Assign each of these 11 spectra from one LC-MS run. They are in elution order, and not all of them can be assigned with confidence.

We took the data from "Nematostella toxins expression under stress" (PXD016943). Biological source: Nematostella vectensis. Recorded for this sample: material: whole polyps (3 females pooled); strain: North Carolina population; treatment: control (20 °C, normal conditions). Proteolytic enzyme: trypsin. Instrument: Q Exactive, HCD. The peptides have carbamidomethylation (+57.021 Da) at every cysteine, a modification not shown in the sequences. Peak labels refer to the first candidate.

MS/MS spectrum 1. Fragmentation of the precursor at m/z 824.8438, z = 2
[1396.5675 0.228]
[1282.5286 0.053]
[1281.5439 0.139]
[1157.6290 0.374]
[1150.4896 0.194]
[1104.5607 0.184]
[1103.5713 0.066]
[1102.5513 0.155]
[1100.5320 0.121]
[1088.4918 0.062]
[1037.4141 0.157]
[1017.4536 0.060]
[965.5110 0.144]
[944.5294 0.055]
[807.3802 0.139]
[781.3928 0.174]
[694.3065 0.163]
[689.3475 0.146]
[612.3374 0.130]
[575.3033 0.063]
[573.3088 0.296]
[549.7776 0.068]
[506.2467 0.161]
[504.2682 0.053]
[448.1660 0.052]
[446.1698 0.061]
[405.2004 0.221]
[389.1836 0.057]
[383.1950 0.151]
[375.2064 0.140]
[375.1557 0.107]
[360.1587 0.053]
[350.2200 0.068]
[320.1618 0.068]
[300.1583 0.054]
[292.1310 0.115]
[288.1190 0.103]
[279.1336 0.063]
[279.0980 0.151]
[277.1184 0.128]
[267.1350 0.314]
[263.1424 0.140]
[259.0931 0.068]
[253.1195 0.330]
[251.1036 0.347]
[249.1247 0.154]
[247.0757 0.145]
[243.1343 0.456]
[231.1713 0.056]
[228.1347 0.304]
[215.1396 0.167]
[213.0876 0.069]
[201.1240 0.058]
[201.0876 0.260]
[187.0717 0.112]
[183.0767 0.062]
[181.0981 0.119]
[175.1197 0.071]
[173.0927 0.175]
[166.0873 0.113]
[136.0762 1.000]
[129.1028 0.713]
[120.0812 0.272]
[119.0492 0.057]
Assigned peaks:
253.1195,y2 +YA
1037.4141,b10
1150.4896,b11 +L
1281.5439,b12 +M
1396.5675,b13 +D
136.0762,imm(Y)
Assignment: KYGNNGCEGGLMDYA, likely

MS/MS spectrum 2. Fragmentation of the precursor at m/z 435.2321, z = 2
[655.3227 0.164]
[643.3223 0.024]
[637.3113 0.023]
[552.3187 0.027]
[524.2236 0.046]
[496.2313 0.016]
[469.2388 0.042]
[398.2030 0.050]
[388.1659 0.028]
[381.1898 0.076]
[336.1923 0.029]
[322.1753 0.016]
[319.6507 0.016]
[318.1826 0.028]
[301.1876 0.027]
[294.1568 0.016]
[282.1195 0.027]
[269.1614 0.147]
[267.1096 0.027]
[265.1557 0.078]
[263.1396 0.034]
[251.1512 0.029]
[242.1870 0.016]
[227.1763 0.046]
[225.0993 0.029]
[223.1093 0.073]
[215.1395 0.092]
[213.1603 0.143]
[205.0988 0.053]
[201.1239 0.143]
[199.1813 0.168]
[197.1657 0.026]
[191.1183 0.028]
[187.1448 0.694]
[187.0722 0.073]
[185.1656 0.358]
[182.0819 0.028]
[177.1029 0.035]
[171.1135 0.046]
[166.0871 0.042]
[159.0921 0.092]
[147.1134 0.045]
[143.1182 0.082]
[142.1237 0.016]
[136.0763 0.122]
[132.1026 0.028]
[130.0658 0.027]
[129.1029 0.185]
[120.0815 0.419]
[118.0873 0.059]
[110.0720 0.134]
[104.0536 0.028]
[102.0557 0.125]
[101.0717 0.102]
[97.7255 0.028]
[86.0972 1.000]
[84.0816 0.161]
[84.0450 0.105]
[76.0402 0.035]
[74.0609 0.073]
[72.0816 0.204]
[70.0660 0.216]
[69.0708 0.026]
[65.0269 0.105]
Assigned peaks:
132.1026,y1 +L
269.1614,y2 +H
398.2030,y3 +E
469.2388,y4 +A
655.3227,y5 +W
215.1395,b2 +TI
251.1512,y2-H2O
637.3113,y5-H2O
74.0609,a1
187.1448,a2
524.2236,internal WAEH
84.0450,imm(E-H2O)
86.0972,imm(L/I)
102.0557,imm(E)
110.0720,imm(H)
159.0921,imm(W)
Assignment: TIWAEHL, likely

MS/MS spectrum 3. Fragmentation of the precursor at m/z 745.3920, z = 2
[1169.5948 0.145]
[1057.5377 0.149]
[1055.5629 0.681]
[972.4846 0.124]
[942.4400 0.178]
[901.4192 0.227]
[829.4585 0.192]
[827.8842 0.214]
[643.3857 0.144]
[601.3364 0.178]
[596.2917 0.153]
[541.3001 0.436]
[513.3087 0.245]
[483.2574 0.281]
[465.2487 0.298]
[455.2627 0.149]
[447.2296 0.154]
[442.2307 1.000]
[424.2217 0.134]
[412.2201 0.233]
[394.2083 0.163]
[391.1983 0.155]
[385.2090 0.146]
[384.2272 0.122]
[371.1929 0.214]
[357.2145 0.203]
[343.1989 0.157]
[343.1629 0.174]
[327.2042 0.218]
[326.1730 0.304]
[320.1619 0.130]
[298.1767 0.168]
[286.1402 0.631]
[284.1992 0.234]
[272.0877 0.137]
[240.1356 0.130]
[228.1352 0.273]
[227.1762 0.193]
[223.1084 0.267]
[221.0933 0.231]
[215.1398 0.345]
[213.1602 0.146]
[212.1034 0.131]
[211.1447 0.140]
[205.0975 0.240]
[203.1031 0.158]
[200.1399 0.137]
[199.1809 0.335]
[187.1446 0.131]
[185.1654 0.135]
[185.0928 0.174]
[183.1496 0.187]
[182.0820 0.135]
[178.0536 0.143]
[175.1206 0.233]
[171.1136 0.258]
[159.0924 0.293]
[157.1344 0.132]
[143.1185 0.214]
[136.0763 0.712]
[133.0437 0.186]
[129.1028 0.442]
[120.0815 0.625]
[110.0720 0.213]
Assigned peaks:
175.1206,y1 +R
643.3857,y5
829.4585,y6 +W
1055.5629,y8 +PE
1169.5948,y9 +N
221.0933,b2 +YG
320.1619,b3 +V
942.4400,b8-NH3
136.0763,imm(Y)
159.0924,imm(W)
Assignment: YGVNPEWLQINR selected as M+1, confident
Modifications: none
Chemical formula: C68H101N19O19
Intensity explained: 19%
Residues the ladder does not order: Y1-G2, P5-E6, L8-N11

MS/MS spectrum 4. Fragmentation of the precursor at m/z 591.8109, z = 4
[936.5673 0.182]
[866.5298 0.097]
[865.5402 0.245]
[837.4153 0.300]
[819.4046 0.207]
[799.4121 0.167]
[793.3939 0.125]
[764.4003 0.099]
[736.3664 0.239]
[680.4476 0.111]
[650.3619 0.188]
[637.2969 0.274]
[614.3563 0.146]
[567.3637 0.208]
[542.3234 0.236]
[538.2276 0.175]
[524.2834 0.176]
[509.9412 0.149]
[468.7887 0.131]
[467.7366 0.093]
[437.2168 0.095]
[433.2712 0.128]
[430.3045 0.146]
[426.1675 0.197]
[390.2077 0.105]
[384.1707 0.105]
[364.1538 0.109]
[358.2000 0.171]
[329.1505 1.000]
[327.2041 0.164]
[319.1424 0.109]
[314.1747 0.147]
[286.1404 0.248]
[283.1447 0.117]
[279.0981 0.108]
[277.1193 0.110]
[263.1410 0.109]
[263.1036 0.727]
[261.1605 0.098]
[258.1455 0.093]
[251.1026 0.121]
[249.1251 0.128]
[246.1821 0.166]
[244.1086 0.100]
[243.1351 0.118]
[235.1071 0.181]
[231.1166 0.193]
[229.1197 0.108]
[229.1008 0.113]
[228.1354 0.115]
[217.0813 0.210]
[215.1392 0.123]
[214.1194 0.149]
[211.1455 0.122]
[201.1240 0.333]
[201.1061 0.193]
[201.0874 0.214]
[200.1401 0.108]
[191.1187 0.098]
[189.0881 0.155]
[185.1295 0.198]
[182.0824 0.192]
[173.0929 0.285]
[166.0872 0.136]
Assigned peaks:
246.1821,y2 +VK
430.3045,y4 +AI
567.3637,y5 +H
680.4476,y6 +I
865.5402,y8 +GQ
433.2712,y8++
936.5673,y9 +A
468.7887,y9++
542.3234,y10++ +F
650.3619,y12++ +SE
764.4003,y14++ +PM
509.9412,y14+++
201.0874,b2 +AE
538.2276,b5 +EAH
637.2969,b6 +V
736.3664,b7 +V
837.4153,b8 +T
467.7366,b9++ +P
819.4046,b8-H2O
173.0929,a2
364.1538,internal SEF
437.2168,internal EAHV
Assignment: AEEAHVVTPMSEFAGQIHAIVK, confident
Modifications: none
Chemical formula: C105H166N28O32S
Intensity explained: 35%
Cleavage: one end was not made by the enzyme
Residues the ladder does not order: A1-E2, E3-H5, S11-E12, G15-Q16, A19-I20, V21-K22

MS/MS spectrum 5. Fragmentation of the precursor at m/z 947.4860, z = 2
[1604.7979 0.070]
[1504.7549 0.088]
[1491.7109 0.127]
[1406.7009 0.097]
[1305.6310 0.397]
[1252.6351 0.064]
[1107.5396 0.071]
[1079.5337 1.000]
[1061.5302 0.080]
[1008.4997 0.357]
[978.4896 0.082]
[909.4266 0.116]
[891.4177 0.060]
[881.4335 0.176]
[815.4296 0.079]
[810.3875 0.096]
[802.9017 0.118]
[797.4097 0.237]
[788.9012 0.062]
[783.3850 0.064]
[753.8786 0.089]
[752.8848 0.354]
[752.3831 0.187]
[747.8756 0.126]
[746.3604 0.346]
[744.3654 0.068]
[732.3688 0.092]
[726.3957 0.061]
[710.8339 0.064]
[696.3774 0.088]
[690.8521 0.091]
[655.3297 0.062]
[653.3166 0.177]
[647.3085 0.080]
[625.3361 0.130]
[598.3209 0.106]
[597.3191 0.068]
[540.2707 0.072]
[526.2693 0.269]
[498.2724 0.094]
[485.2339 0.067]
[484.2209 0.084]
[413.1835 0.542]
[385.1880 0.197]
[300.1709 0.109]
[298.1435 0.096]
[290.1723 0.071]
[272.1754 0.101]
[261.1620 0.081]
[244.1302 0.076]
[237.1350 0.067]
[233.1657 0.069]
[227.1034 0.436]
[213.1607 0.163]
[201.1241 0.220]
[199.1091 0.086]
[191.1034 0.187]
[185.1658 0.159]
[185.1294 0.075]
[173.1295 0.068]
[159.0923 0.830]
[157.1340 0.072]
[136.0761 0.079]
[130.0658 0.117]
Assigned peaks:
191.1034,y2 +TA
290.1723,y3 +V
815.4296,y7
199.1091,b2 +TP
909.4266,b9
1008.4997,b10 +V
1079.5337,b11 +A
540.2707,b11++
1305.6310,b13 +PE
653.3166,b13++
1491.7109,b14 +W
746.3604,b14++
1604.7979,b15 +I
802.9017,b15++
891.4177,b9-H2O
1061.5302,b11-H2O
881.4335,a9
173.1295,internal VT-CO
185.1658,internal IV-CO
201.1241,internal VT
213.1607,internal IV
227.1034,internal PE
244.1302,internal GSV
272.1754,internal WI-CO
298.1435,internal APE
300.1709,internal WI
413.1835,internal PEW
484.2209,internal APEW
526.2693,internal PEWI
625.3361,internal PEWIV
159.0923,imm(W)
Assignment: TPHICGGSVVAPEWIVTA, probable
Modifications: only the fixed ones
Chemical formula: C85H132N22O25S
Intensity explained: 67%
Cleavage: one end was not made by the enzyme
Residues the ladder does not order: T1-P2, H3-V9, P12-E13, T17-A18

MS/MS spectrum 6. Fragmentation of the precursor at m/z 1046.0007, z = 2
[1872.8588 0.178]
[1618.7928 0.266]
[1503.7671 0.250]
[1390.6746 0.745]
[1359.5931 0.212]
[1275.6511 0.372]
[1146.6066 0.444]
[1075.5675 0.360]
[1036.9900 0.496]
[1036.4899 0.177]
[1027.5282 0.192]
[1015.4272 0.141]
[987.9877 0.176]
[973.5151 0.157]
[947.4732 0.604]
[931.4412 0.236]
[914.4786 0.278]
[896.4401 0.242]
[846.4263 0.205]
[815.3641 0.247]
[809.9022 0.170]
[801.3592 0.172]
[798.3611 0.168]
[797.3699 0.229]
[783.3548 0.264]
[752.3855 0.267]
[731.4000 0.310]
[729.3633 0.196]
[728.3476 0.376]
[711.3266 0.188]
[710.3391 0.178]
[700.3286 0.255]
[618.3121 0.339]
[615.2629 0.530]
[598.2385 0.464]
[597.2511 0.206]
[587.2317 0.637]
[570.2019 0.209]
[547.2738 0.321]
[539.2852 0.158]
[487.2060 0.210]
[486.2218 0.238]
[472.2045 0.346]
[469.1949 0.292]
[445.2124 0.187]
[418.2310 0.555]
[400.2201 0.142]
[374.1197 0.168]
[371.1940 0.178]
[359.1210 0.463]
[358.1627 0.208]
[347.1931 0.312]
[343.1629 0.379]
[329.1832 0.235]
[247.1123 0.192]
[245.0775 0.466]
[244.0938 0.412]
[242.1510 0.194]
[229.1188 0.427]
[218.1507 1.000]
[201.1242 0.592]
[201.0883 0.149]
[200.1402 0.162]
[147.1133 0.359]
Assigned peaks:
147.1133,y1 +K
218.1507,y2 +A
347.1931,y3 +E
418.2310,y4 +A
547.2738,y5 +E
1872.8588,b17
200.1402,y2-H2O
201.1242,y2-NH3
329.1832,y3-H2O
400.2201,y4-H2O
1036.4899,prec-H2O++
1036.9900,prec-NH3++
Assignment: MNAVKNAIDDAEDREAEAK selected as M+1, likely

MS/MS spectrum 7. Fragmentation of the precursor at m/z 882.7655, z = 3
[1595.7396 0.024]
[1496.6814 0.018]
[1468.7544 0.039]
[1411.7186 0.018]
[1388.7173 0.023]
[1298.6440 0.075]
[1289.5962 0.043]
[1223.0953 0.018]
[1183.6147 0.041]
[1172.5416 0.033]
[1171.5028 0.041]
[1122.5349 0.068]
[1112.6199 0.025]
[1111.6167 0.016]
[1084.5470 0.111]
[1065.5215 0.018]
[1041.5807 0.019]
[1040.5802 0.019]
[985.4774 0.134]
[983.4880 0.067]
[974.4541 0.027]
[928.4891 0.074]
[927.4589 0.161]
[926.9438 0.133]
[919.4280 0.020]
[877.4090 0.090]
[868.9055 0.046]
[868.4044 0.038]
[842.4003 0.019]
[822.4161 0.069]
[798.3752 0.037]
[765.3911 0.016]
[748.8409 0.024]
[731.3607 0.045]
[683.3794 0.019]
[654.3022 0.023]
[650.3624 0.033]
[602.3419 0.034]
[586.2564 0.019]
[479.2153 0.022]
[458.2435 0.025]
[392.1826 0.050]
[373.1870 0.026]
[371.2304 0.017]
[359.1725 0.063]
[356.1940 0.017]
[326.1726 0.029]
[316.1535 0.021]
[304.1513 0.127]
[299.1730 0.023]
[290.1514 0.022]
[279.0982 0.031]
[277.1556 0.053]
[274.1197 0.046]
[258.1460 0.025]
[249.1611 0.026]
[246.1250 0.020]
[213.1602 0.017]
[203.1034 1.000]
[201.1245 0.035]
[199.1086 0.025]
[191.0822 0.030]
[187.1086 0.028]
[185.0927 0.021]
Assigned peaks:
203.1034,y2 +PS
304.1513,y3 +T
919.4280,b8
1171.5028,b10 +HD
586.2564,b10++
1496.6814,b13 +PLD
748.8409,b13++
1595.7396,b14 +V
798.3752,b14++
877.4090,b16++ +SA
926.9438,b17++ +V
983.4880,b18++ +I
1122.5349,b20++ +YD
185.0927,y2-H2O
868.4044,b16-H2O++
187.1086,internal VS
199.1086,internal TP
201.1245,internal VT
213.1602,internal VI
249.1611,internal IY-CO
258.1460,internal VSA
277.1556,internal IY
279.0982,internal YD
316.1535,internal DVT
326.1726,internal DPL
371.2304,internal SAVI
392.1826,internal IYD
479.2153,internal YDVT
868.9055,b16-H2O++ 13C
Assignment: FDDGDKIQHDPLDVSAVIYDVTPS, probable
Modifications: none
Chemical formula: C117H176N28O42
Intensity explained: 60%
Cleavage: one end was not made by the enzyme
Residues the ladder does not order: F1-Q8, H9-D10, P11-D13, S15-A16, Y19-D20, P23-S24

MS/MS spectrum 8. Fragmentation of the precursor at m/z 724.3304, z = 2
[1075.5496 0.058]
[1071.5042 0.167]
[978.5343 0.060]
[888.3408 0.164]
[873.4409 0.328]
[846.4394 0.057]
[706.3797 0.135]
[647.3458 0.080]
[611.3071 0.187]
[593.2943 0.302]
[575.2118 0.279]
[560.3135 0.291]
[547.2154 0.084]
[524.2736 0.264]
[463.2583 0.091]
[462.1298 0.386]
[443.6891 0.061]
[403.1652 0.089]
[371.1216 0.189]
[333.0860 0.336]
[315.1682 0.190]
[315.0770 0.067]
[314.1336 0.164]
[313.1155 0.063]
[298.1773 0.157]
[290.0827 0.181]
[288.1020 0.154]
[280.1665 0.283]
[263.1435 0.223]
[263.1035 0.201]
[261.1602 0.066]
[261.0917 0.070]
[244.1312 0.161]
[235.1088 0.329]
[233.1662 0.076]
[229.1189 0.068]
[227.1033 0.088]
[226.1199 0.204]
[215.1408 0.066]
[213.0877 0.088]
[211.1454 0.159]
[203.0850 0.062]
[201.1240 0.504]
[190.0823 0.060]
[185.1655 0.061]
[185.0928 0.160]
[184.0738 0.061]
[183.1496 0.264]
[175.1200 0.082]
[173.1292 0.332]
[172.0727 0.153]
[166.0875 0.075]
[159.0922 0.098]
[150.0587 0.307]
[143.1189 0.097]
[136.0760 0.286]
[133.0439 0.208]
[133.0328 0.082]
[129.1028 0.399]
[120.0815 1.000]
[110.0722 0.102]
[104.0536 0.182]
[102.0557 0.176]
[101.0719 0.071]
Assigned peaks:
150.0587,y1 +M
263.1435,y2 +I
463.2583,y4 +IS
560.3135,y5 +P
647.3458,y6 +S
873.4409,y8 +PE
333.0860,b3 +DGC
462.1298,b4 +E
575.2118,b5 +L
888.3408,b8 +PES
315.0770,b3-H2O
547.2154,a5
280.1665,internal SPI-H2O
298.1773,internal SPI
314.1336,internal PES
403.1652,internal CEL
524.2736,internal PESPI
611.3071,internal PESPIS
102.0557,imm(E)
104.0536,imm(M)
133.0439,imm(C(cam))
Assignment: DGCELPESPISIM, confident
Modifications: only the fixed ones
Chemical formula: C60H98N14O23S2
Intensity explained: 38%
Cleavage: one end was not made by the enzyme
Residues the ladder does not order: D1-C3, P6-E7, I10-S11

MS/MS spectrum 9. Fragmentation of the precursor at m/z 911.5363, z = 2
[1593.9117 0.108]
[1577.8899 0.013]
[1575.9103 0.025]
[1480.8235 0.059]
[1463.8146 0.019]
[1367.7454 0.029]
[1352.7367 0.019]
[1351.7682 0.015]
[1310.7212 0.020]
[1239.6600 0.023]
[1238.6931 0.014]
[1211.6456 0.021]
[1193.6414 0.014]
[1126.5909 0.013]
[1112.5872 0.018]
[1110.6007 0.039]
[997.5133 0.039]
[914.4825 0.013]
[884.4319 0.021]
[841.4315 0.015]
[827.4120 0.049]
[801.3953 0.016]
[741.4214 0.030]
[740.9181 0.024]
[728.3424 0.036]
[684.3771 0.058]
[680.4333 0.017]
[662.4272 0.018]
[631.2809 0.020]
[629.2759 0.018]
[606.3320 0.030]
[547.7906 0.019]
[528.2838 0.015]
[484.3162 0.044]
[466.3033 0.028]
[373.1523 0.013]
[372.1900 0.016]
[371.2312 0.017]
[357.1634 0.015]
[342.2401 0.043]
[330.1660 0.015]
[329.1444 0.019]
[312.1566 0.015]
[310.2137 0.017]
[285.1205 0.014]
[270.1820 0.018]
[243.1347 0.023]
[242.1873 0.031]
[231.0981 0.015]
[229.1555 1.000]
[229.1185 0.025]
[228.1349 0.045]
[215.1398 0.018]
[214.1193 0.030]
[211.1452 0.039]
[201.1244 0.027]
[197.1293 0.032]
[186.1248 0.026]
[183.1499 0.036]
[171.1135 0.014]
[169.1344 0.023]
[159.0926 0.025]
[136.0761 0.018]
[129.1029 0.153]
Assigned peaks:
229.1555,y2 +PL
342.2401,y3 +I
243.1347,b2 +EL
371.2312,b3 +K
484.3162,b4 +L
680.4333,b6 +PV
1112.5872,b10
1211.6456,b11 +V
606.3320,b11++
1310.7212,b12 +V
1367.7454,b13 +G
684.3771,b13++
1480.8235,b14 +L
740.9181,b14++
1593.9117,b15 +I
211.1452,y2-H2O
466.3033,b4-H2O
662.4272,b6-H2O
547.7906,b10-H2O++
1193.6414,b11-H2O
1463.8146,b14-NH3
1575.9103,b15-H2O
215.1398,a2
169.1344,internal PV-CO
171.1135,internal GL
197.1293,internal PV
228.1349,internal QV
242.1873,internal LK
270.1820,internal VGL
310.2137,internal LPV
357.1634,internal PVC
372.1900,internal GSQV
629.2759,internal PVCGSQ
741.4214,b14++ 13C
Assignment: ELKLPVCGSQVVGLIPL, confident
Modifications: only the fixed ones
Chemical formula: C83H144N20O23S
Intensity explained: 71%
Cleavage: one end was not made by the enzyme
Residues the ladder does not order: E1-L2, P5-V6, C7-Q10, P16-L17

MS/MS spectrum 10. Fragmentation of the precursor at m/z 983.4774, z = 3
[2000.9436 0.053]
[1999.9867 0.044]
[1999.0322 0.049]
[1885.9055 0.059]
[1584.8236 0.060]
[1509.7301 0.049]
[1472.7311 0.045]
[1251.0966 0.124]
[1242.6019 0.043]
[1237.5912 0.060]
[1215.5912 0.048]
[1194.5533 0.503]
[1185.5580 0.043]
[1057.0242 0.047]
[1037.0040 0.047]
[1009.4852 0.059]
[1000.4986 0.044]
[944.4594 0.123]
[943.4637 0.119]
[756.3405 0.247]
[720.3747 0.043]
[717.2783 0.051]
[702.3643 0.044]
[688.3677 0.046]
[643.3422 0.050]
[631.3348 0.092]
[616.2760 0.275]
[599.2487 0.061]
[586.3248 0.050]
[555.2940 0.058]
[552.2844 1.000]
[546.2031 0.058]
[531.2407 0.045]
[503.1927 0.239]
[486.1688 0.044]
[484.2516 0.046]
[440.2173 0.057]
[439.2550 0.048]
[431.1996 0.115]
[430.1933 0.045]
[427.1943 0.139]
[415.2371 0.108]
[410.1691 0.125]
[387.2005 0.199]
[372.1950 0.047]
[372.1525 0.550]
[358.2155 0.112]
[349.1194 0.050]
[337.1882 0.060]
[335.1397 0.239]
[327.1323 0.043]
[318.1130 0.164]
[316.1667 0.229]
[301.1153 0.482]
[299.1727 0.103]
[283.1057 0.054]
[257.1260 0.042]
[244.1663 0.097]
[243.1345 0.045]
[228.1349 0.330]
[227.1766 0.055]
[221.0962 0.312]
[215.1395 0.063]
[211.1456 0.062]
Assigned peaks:
221.0962,y2 +AM
335.1397,y3 +N
301.1153,b3 +DGQ
372.1525,b4 +A
503.1927,b5 +M
616.2760,b6 +L
1194.5533,b22++
1251.0966,b23++ +I
318.1130,y3-NH3
431.1996,y4-NH3
1237.5912,y12-NH3
283.1057,b3-H2O
486.1688,b5-NH3
599.2487,b6-NH3
1185.5580,b22-H2O++
215.1395,internal TL
227.1766,internal II
228.1349,internal LN
257.1260,internal GQA
299.1727,internal INA
Assignment: DGQAMLWDLNDGKHLYTLSGGDIINAM, probable
Modifications: none
Chemical formula: C128H198N34O42S2
Intensity explained: 48%
Cleavage: one end was not made by the enzyme
Residues the ladder does not order: D1-Q3, W7-D22, A26-M27

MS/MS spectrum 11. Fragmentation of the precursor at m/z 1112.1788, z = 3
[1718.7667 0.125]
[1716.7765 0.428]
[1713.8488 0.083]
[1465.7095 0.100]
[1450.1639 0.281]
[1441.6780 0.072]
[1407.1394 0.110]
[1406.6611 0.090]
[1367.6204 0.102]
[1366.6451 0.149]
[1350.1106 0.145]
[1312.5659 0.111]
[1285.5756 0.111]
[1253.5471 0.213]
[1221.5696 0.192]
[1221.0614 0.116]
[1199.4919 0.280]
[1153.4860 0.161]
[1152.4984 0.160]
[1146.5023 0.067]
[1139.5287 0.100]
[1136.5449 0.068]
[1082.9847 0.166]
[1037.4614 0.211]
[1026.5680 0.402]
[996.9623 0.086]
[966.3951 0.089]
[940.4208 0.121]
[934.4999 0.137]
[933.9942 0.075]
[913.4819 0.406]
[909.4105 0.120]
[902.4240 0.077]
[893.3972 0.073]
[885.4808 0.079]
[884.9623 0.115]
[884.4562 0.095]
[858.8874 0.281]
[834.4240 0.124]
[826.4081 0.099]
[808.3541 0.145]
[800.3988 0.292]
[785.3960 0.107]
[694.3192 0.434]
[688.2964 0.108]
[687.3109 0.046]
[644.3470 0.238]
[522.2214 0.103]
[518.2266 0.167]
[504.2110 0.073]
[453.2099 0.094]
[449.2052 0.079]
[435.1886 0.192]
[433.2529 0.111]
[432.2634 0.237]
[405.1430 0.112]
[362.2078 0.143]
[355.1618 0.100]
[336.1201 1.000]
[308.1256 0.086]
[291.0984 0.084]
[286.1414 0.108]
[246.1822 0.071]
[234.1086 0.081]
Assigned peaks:
246.1822,y2 +VK
432.2634,y3 +W
644.3470,y5 +PD
902.4240,y7 +EE
1146.5023,y9 +ED
1716.7765,y14
858.8874,y14++
940.4208,y15++ +Y
996.9623,y16++ +L
1082.9847,y18++ +GD
1139.5287,y19++ +L
1221.0614,y20++ +Y
1285.5756,y21++ +E
1350.1106,y22++ +E
1406.6611,y23++ +L
1450.1639,y24++ +S
336.1201,b3 +DGY
435.1886,b4 +V
522.2214,b5 +S
893.3972,b8 +LEE
504.2110,b5-H2O
308.1256,a3
286.1414,internal LGD
449.2052,internal YLGD
1221.5696,y20++ 13C
Assignment: DGYVSLEEYLGDLYPESEKEDEEPDWVK selected as M+1, confident
Modifications: none
Chemical formula: C149H213N31O56
Intensity explained: 44%
Residues the ladder does not order: D1-Y3, G11-D12, P15-K19, E20-D21, P24-D25, V27-K28